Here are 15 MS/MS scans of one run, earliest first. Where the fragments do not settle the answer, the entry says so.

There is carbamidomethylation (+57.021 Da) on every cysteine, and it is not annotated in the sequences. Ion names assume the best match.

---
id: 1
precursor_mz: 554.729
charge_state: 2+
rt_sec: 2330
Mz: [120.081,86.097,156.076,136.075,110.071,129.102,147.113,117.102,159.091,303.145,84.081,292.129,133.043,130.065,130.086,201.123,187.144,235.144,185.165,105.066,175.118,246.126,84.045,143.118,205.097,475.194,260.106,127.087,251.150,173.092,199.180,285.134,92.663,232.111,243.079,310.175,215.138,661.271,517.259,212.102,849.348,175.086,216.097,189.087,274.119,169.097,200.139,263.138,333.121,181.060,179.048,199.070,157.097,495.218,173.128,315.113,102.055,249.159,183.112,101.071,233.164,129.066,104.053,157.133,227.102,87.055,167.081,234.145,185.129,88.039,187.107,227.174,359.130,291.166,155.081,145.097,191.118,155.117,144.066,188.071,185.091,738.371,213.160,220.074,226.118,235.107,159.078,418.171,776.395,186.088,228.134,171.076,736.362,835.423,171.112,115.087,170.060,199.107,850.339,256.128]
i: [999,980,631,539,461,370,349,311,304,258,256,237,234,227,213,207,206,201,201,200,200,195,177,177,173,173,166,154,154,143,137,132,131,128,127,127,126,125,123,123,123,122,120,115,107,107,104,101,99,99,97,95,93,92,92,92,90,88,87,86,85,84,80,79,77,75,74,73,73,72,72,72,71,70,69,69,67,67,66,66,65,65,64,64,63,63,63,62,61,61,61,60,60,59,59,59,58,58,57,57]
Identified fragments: immonium D at 88.039, immonium H at 110.071, immonium F at 120.081, immonium C(cam) at 133.043, y1 at 156.076, immonium W at 159.091, a2 at 232.111, b2 at 260.106, y2-H2O at 285.134, y2 at 303.145, y3 at 418.171, y4 at 475.194, y5 at 661.271, y7 at 849.348
Putative peptide: VCSTWGDFH
ID confidence: 0.90
Share of listed intensity explained: 26%
Bond coverage: 6 of 8
Specificity: one end was not made by the enzyme
Stretches of unproven order: V1-C2, S3-T4

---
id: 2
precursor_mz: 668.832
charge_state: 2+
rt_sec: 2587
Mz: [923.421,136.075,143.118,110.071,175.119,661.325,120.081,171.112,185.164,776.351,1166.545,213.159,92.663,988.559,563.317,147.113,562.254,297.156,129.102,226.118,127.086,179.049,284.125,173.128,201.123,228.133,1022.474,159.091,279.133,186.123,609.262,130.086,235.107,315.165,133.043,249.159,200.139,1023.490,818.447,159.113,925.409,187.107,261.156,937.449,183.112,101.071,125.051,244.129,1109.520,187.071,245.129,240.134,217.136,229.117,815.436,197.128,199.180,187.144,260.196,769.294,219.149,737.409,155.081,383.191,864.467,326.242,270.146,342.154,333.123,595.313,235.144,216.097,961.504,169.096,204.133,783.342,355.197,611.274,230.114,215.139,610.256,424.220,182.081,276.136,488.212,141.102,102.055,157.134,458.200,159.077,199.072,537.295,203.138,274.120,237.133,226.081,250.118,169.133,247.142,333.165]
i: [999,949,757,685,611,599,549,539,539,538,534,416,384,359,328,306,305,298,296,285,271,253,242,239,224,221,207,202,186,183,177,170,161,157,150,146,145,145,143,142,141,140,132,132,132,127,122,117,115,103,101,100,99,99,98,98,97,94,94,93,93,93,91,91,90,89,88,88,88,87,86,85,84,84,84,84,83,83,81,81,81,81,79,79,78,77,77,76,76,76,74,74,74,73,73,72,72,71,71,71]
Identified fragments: immonium F at 120.081, a2 at 143.118, b2 at 171.112, y1 at 175.119, a3 at 200.139, internal VGS-H2O at 226.118, b3 at 228.133, internal VGS at 244.129, b4-H2O at 297.156, b4 at 315.165, y4-NH3 at 458.200, y5 at 562.254, y6 at 661.325, y7 at 776.351, y8 at 923.421, y10 at 1109.520, y11 at 1166.545
Putative peptide: AVGSVFDVSNADR
ID confidence: 0.99
Share of listed intensity explained: 35%
Bond coverage: 8 of 12
Specificity: one end was not made by the enzyme
Stretches of unproven order: A1-V2, S9-D12

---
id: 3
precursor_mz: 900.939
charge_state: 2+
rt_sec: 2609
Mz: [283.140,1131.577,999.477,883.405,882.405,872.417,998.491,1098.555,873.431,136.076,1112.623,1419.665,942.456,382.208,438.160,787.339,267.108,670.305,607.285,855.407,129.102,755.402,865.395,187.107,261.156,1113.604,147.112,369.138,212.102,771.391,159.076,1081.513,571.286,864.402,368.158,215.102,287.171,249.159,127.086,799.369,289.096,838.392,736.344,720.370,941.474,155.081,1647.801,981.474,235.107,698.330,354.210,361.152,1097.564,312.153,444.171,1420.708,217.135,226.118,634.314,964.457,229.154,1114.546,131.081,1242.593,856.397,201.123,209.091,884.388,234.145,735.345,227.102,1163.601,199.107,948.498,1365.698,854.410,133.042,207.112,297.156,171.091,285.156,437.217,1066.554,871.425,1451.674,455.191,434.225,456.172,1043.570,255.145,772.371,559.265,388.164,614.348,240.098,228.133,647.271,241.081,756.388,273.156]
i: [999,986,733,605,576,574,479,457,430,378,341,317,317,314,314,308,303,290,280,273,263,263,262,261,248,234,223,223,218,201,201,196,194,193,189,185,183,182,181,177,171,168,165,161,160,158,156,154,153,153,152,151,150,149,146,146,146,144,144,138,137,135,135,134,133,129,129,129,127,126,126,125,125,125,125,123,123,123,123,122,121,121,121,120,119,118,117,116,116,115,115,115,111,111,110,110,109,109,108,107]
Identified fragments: a2 at 127.086, y1-H2O at 129.102, immonium C(cam) at 133.042, y1 at 147.112, b2 at 155.081, internal GGI at 228.133, a3 at 255.145, y2 at 261.156, b3 at 283.140, internal GQV at 285.156, a4 at 354.210, internal LSC at 361.152, b4 at 382.208, internal QVC at 388.164, y5 at 607.285, b6 at 670.305, y6 at 720.370, b11 at 1081.513, y11-NH3 at 1114.546, y11 at 1131.577, y12-NH3 at 1242.593, y13 at 1419.665
Putative peptide: PGQVCQPSGGILSCVNK
ID confidence: 0.99
Share of listed intensity explained: 27%
Bond coverage: 8 of 16
Stretches of unproven order: P1-G2, C5-Q6, P7-I11, S13-V15

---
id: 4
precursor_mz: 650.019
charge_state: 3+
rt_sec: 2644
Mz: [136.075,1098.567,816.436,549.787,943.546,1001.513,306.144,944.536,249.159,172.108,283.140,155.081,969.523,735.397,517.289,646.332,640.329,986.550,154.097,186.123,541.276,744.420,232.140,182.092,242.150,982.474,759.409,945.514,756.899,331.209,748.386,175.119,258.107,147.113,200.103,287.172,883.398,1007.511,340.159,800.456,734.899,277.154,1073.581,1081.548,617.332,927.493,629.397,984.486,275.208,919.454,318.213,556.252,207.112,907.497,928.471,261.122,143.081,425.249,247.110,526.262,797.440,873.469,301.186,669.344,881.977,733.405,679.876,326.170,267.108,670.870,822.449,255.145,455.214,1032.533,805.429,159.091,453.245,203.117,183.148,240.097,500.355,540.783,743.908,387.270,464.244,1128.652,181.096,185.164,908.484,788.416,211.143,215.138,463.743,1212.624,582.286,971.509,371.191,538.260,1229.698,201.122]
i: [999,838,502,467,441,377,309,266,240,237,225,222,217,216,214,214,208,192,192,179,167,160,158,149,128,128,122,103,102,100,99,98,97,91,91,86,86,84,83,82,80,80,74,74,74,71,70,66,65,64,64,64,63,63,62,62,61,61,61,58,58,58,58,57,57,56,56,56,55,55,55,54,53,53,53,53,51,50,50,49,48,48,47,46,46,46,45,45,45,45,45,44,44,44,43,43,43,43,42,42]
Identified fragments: no assignments
Putative peptide: no confident match

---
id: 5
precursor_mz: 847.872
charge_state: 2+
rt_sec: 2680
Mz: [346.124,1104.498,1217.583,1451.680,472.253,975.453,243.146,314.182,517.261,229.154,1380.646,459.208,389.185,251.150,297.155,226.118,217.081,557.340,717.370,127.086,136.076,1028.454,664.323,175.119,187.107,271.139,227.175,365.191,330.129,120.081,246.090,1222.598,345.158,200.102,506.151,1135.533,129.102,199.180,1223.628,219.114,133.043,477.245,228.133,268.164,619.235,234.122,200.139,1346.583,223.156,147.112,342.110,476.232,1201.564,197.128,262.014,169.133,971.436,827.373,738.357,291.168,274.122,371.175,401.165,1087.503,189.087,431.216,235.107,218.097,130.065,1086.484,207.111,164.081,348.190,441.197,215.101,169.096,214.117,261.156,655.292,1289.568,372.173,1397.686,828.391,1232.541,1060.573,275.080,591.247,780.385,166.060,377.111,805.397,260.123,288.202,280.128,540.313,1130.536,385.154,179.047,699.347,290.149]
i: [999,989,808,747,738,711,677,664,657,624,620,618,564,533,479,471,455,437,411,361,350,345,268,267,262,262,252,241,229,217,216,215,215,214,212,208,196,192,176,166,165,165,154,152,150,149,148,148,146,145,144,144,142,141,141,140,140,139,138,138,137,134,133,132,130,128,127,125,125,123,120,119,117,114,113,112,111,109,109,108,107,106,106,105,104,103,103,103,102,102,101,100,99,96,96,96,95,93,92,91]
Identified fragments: immonium F at 120.081, immonium Y at 136.076, y1 at 175.119, y5-NH3 at 476.232, y8 at 664.323, y9 at 827.373, y11 at 971.436, y12 at 1028.454, y14 at 1232.541, y15 at 1289.568, y16 at 1346.583
Putative peptide: AGGYGGGFGGSYGGGFGGGR
ID confidence: 0.90
Share of listed intensity explained: 9%
Bond coverage: 8 of 19
Specificity: one end was not made by the enzyme
Stretches of unproven order: A1-Y4, G7-F8, G10-S11, G13-G19

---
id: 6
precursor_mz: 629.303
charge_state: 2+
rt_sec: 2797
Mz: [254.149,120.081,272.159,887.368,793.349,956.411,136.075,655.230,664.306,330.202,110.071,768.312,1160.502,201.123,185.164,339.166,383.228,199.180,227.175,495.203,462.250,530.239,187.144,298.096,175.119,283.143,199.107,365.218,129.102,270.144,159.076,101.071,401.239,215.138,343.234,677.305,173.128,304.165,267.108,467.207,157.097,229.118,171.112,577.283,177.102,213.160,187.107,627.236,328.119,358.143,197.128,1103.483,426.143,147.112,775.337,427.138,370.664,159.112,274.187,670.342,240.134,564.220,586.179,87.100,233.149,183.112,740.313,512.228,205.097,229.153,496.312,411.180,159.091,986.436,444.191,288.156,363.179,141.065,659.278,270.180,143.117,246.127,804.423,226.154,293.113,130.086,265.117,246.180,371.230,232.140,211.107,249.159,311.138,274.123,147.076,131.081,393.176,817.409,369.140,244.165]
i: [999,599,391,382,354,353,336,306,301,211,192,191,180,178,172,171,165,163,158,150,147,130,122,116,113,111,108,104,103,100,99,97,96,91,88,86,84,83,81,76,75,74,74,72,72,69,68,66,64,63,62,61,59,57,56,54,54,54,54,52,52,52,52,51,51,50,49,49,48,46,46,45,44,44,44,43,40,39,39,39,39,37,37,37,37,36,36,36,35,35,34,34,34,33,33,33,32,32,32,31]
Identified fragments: immonium H at 110.071, a2 at 131.081, b2-H2O at 141.065, b2 at 159.076, y2-H2O at 215.138, y2 at 233.149, a3 at 244.165, b3-H2O at 254.149, b3 at 272.159, a4 at 343.234, internal PME at 358.143, b4 at 371.230, y3 at 393.176, internal HCI at 411.180, internal EHC at 427.138, y7++ at 444.191, internal PMEH at 495.203, y4-H2O at 512.228, y4 at 530.239, internal PMEHC at 655.230, y5 at 659.278, internal PMEHCI at 768.312, y7 at 887.368, y8 at 986.436
Putative peptide: ASLVPMEHCIT
ID confidence: 0.99
Share of listed intensity explained: 33%
Bond coverage: 7 of 10
Specificity: one end was not made by the enzyme
Stretches of unproven order: A1-S2, P5-M6, I10-T11

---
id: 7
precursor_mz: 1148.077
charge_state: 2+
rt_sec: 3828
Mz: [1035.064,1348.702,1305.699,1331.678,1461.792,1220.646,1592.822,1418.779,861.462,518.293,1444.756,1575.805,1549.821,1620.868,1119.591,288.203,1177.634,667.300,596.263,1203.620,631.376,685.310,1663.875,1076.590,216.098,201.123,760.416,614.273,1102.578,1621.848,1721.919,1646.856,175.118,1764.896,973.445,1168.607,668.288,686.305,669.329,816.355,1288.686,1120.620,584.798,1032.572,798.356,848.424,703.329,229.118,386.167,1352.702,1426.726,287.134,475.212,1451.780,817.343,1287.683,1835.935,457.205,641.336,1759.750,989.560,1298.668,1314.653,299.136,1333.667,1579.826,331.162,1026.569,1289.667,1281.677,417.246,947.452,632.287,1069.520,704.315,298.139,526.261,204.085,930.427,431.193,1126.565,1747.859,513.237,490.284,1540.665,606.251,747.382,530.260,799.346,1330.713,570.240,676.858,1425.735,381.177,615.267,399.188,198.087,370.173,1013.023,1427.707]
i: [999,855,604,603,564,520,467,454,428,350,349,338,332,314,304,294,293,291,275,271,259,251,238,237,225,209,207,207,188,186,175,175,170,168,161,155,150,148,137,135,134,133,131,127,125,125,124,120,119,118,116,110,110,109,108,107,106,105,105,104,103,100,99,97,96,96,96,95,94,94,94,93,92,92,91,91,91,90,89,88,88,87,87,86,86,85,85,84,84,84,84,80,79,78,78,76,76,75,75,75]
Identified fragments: y1 at 175.118, internal TN-H2O at 198.087, a2 at 201.123, internal TN at 216.098, b2 at 229.118, internal NTA at 287.134, y2 at 288.203, b3-H2O at 298.139, b4-H2O at 399.188, y3 at 417.246, b5-H2O at 513.237, y4 at 518.293, b6-H2O at 614.273, b6-NH3 at 615.267, y5 at 631.376, b6 at 632.287, b7-H2O at 685.310, b7-NH3 at 686.305, b7 at 703.329, y6 at 760.416, b8-H2O at 816.355, b8-NH3 at 817.343, y7 at 861.462, b9-NH3 at 930.427, b9 at 947.452, y8 at 1032.572, y9-NH3 at 1102.578, y9 at 1119.591, y10-NH3 at 1203.620, y10 at 1220.646, y11-H2O at 1330.713, y11-NH3 at 1331.678, y11 at 1348.702, y12-NH3 at 1444.756, y12 at 1461.792, y13-NH3 at 1575.805, y13 at 1592.822, y14-NH3 at 1646.856, y14 at 1663.875, y15-NH3 at 1747.859, y15 at 1764.896
Putative peptide: EVSTNTAMIQTSK(+43.01)TEITELR
ID confidence: 0.90
Share of listed intensity explained: 51%
Bond coverage: 16 of 19
Stretches of unproven order: E1-V2, S3-N5

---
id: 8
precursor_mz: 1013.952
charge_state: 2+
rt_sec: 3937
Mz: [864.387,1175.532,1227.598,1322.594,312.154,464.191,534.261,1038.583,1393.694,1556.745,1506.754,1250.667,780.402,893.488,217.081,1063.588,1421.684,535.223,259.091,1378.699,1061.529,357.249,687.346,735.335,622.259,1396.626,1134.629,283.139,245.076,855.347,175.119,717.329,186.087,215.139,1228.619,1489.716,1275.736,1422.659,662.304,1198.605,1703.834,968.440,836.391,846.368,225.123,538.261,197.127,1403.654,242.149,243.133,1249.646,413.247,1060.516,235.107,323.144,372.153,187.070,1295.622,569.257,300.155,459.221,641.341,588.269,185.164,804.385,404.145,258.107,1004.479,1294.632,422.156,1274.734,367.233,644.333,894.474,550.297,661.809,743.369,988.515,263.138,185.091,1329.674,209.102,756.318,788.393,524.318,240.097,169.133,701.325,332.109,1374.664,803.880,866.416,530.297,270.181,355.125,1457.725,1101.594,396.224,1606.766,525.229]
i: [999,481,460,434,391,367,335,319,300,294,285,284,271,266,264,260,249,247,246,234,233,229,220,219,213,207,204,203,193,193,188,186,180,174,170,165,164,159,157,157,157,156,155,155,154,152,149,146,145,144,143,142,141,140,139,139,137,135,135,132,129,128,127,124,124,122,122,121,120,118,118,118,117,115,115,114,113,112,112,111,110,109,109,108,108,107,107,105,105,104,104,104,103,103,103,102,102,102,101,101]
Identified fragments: y2-H2O at 217.081, internal AAD at 258.107, internal PVD at 312.154, y3-H2O at 332.109, internal NAAD at 372.153, internal PVDF at 459.221, b3 at 464.191, b4 at 535.223, b10++ at 588.269, b5 at 622.259, b11++ at 661.809, b6-H2O at 717.329, b6 at 735.335, b14++ at 803.880, b14++ isotope at 804.385, a7 at 836.391, b7-H2O at 846.368, b7 at 864.387, b9 at 1060.516, b10 at 1175.532, b11 at 1322.594, b12-H2O at 1403.654, b12 at 1421.684, b14 at 1606.766
Putative peptide: YYHASLEPVDFVNAADES
ID confidence: 0.99
Share of listed intensity explained: 31%
Bond coverage: 10 of 17
Specificity: one end was not made by the enzyme
Stretches of unproven order: Y1-H3, P8-V9, N13-A14, A15-S18

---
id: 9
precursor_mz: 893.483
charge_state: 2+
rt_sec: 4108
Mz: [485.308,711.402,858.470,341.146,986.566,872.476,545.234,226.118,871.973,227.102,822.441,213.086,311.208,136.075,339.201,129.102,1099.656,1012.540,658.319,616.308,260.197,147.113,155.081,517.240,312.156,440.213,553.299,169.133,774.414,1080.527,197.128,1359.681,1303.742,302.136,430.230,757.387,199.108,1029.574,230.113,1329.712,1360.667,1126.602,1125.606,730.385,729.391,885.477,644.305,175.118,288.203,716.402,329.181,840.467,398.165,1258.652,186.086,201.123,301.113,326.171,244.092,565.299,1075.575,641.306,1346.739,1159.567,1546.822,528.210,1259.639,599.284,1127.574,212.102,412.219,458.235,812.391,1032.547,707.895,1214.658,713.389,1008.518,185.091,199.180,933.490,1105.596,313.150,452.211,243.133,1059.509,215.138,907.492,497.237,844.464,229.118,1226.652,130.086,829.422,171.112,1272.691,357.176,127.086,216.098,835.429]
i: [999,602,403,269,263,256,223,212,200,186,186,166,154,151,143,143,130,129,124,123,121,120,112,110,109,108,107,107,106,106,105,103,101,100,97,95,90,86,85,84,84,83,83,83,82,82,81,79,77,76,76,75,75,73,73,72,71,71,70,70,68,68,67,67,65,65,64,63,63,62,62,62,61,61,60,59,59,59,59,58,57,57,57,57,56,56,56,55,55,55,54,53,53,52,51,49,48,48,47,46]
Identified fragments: y1-H2O at 129.102, y1-NH3 at 130.086, y1 at 147.113, a2 at 169.133, b2 at 197.128, internal PGA at 226.118, y2 at 260.197, internal DQG at 301.113, b3 at 312.156, internal PGAI at 339.201, internal PDQ at 341.146, internal PDQG at 398.165, a4 at 412.219, b4 at 440.213, internal PEPGA at 452.211, y5 at 485.308, b5 at 497.237, internal PDQGF at 545.234, internal PEPGAI at 565.299, a6 at 616.308, b6 at 644.305, internal PDQGFI at 658.319, y7 at 711.402, y13-NH3++ at 729.391, b7 at 757.387, y15-NH3++ at 835.429, y8-H2O at 840.467, y8 at 858.470, y9-NH3 at 1012.540, y9 at 1029.574, y11-NH3 at 1272.691, y12-NH3 at 1329.712, y12 at 1346.739
Putative peptide: VPDQGFIK(+43.01)FPEPGAIK
ID confidence: 0.85
Also possible: anything else [0.15]
Share of listed intensity explained: 47%
Bond coverage: 11 of 15
Stretches of unproven order: V1-P2, P10-E11, P12-A14

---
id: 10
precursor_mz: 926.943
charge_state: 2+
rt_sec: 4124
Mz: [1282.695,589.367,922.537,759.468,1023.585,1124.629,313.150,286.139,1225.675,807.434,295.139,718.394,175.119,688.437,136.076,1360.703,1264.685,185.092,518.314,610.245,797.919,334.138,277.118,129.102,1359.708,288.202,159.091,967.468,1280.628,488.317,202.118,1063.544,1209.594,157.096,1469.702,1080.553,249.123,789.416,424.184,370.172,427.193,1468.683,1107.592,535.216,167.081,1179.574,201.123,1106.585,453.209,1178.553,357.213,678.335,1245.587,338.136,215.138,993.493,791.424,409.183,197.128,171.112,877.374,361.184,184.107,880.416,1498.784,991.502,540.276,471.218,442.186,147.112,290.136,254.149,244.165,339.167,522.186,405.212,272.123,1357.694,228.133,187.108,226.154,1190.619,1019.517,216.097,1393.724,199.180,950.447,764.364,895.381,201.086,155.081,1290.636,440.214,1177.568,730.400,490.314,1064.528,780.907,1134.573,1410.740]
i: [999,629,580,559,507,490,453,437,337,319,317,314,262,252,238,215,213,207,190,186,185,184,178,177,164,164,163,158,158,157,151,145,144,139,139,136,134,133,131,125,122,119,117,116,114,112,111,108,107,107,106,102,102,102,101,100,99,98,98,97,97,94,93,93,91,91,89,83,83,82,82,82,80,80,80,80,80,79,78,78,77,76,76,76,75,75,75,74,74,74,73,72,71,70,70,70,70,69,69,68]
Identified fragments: b2 at 171.112, y3-H2O at 272.123, b3 at 286.139, y3 at 290.136, y4-H2O at 409.183, y4 at 427.193, y5 at 540.276, y8-H2O at 789.416, y8 at 807.434, y9 at 967.468, y10 at 1080.553, y11 at 1209.594, y12 at 1280.628, y14 at 1468.683
Putative peptide: LGDVGMAELCPGLLHPSS
ID confidence: 0.90
Share of listed intensity explained: 14%
Bond coverage: 11 of 17
Specificity: one end was not made by the enzyme
Stretches of unproven order: L1-G2, G5-M6, P11-L13, P16-S18

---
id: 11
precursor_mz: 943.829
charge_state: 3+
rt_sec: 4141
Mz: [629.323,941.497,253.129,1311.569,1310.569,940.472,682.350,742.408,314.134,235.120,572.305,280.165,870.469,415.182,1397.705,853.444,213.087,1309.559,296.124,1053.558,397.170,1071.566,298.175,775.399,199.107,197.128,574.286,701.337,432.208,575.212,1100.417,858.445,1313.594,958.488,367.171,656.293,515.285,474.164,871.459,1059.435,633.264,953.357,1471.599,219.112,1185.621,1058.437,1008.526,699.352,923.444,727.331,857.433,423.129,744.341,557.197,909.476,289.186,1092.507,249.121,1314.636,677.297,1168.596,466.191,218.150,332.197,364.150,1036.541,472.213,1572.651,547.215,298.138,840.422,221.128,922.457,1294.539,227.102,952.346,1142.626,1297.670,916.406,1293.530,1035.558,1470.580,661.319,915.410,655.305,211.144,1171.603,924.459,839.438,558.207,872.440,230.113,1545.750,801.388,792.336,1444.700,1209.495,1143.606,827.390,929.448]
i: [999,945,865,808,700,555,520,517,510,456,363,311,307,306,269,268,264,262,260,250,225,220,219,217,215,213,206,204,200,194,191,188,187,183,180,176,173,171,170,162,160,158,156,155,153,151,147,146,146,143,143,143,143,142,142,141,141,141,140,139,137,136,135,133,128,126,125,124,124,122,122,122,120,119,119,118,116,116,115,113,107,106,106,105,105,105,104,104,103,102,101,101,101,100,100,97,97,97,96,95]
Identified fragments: y2 at 218.150, internal PVT-H2O at 280.165, y3 at 289.186, internal PEA at 298.138, internal PVT at 298.175, internal FES at 364.150, y5 at 515.285, y6 at 572.305, internal PVTFE at 574.286, y7 at 629.323, internal PVTFES at 661.319, b7-NH3 at 727.331, y8 at 742.408, b7 at 744.341, b8-H2O at 839.438, b8-NH3 at 840.422, y9-NH3 at 853.444, b8 at 857.433, y9 at 870.469, b9-H2O at 940.472, y10 at 941.497, b9 at 958.488, b10-H2O at 1053.558, b10 at 1071.566, y12-NH3 at 1168.596, y12 at 1185.621, b25-H2O++ at 1297.670, y14-NH3 at 1444.700, y15-NH3 at 1545.750
Putative peptide: LATQSNEITIPVTFESR(+0.98)AQLGGPEAAK
ID confidence: 0.99
Share of listed intensity explained: 35%
Bond coverage: 13 of 26
Stretches of unproven order: L1-E7, P11-E15, S16-R17, P23-E24, A26-K27

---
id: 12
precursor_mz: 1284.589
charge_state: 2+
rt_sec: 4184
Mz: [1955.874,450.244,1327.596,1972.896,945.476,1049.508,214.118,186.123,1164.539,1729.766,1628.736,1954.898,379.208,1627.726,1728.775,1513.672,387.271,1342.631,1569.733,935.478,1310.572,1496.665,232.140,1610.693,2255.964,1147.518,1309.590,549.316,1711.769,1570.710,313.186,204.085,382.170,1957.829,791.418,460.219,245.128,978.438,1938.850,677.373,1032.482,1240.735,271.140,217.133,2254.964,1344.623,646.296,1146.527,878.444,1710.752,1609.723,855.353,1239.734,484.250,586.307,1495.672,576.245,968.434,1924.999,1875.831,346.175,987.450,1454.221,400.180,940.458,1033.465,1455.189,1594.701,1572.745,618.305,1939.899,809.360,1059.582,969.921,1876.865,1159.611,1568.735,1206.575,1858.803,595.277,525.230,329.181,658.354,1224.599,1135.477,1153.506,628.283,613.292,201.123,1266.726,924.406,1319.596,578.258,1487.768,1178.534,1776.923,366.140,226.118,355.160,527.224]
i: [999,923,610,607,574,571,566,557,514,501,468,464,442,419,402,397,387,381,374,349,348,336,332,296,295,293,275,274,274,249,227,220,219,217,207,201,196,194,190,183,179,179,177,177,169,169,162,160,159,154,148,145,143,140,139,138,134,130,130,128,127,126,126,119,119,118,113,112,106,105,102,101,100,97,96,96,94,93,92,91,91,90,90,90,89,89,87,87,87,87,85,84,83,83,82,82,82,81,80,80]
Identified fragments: no assignments
Putative peptide: no reliable match

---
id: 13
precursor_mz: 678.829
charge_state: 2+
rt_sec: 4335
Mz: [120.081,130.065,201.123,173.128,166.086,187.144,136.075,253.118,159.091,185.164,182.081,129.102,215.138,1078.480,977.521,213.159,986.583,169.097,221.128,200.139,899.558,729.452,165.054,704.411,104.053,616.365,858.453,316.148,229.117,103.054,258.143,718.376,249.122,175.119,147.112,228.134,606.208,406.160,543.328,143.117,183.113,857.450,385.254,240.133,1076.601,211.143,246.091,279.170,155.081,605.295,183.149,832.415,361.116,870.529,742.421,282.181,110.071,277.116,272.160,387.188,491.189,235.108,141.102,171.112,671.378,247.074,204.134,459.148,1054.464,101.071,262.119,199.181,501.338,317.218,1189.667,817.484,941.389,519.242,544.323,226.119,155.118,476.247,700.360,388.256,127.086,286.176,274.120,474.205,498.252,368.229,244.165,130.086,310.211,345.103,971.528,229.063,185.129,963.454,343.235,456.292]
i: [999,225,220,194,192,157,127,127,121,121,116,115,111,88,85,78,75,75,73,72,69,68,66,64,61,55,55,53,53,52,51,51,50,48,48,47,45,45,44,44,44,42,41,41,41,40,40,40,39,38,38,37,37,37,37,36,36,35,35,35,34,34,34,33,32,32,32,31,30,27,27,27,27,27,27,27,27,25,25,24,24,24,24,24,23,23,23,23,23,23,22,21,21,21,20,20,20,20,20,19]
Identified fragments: immonium M at 104.053, immonium F at 120.081, y1 at 166.086, b2-NH3 at 183.113, b2 at 200.139, y2 at 279.170, internal NMD at 361.116, internal FEE at 406.160, b4 at 476.247, internal FEEL at 519.242, b5 at 605.295, b6-H2O at 700.360, b6 at 718.376, b7 at 832.415, b8 at 963.454, b9 at 1078.480
Putative peptide: AKFEELNMDLF
ID confidence: 0.95
Share of listed intensity explained: 29%
Bond coverage: 8 of 10
Specificity: one end was not made by the enzyme
Stretches of unproven order: A1-K2, F3-E4

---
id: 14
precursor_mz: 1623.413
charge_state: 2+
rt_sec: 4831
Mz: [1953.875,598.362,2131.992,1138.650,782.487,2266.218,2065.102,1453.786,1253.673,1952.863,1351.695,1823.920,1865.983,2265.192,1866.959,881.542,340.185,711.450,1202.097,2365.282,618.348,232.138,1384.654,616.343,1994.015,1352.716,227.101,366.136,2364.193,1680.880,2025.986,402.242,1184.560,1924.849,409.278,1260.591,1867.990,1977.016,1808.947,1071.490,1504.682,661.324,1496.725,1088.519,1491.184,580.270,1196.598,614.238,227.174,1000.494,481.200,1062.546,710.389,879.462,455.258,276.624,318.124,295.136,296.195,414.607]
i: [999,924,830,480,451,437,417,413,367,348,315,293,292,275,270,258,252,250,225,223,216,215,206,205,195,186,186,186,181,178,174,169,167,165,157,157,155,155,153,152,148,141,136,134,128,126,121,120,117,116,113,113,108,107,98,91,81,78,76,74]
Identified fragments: b2 at 227.174, y2 at 232.138, y4 at 402.242, b4-H2O at 409.278, y6 at 598.362, y7 at 711.450, b9 at 881.542, y12 at 1138.650, y13 at 1253.673, y28-NH3++ at 1351.695, y15 at 1453.786, y18 at 1808.947, y19 at 1865.983, y20-NH3 at 1977.016, y20 at 1994.015, y21 at 2065.102, y23 at 2265.192
Putative peptide: LLVTVAGQVVSLAQGQQVTVDGEAVALPVAVGR picked at isotope +1
ID confidence: 0.65
Also possible: LLVTVAGQ(+0.98)VVSLAQGQQVTVDGEAVALPVAVGR [0.20]; anything else [0.15]

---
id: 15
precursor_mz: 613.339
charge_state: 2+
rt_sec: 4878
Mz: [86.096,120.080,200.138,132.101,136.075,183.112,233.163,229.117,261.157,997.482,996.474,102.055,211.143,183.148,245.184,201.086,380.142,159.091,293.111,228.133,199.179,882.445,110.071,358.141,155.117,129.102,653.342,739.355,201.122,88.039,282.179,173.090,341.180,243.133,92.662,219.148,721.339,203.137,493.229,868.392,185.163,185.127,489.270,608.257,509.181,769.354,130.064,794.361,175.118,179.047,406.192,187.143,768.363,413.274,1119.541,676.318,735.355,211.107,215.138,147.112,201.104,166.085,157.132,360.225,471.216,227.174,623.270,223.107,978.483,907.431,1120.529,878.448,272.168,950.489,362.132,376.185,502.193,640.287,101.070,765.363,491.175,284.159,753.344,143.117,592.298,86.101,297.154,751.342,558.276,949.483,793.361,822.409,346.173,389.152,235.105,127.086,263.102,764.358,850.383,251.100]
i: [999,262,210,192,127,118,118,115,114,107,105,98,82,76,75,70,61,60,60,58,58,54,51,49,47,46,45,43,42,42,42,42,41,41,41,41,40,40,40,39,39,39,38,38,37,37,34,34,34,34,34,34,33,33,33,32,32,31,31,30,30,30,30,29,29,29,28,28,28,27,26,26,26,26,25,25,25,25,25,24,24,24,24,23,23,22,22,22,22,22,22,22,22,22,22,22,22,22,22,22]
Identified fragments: immonium L/I at 86.096, immonium E at 102.055, immonium F at 120.080, y1 at 132.101, immonium Y at 136.075, y2-H2O at 227.174, a2 at 233.163, y2 at 245.184, b2 at 261.157, b3 at 360.225, internal ESY-H2O at 362.132, internal FVE at 376.185, internal ESY at 380.142, internal YEL at 406.192, b4 at 489.270, internal SYEL at 493.229, internal ESYE at 509.181, b6 at 739.355, b7-H2O at 850.383, b7 at 868.392
Putative peptide: LFVESYELIL
ID confidence: 0.85
Also possible: anything else [0.15]
Share of listed intensity explained: 42%
Bond coverage: 7 of 9
Specificity: one end was not made by the enzyme
Stretches of unproven order: L1-F2, S5-Y6

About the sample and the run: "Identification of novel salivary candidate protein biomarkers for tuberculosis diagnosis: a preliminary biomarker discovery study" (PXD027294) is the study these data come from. Sampled organism(s): Homo sapiens. Saliva from people presenting with symptoms suggestive of tuberculosis was profiled by label-free shotgun proteomics to find candidate diagnostic protein biomarkers. Eleven confirmed TB cases were age-matched with eleven patients with other respiratory diseases, and pooled TB and non-TB samples were also run. The sample: material: saliva. enzyme=trypsin. Fragmentation by HCD; spectra measured on Q Exactive.